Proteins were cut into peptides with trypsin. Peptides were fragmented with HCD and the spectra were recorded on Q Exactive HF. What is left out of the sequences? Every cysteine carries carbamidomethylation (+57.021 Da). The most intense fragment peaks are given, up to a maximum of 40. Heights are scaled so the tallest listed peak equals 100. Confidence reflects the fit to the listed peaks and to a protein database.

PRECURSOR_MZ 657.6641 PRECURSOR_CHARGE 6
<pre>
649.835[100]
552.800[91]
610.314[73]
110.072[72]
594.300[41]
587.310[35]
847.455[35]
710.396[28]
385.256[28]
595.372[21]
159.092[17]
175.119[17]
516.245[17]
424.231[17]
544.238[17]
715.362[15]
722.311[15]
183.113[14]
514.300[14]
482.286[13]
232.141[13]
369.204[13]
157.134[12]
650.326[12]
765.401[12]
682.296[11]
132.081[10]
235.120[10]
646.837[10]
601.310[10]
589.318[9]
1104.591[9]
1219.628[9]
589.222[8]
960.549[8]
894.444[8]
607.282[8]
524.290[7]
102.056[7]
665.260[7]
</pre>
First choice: WATHGEPSEVNAHPHVSEHIVVVHNGIIENHEPLR
Certainty: 60%
Marked peaks: 110.072: H immonium, 385.256: y3, 159.092: W immonium, 175.119: y1, 514.300: y4, 765.401: y6, 682.296: b6, 589.318: y10++, 894.444: y7, 102.056: E immonium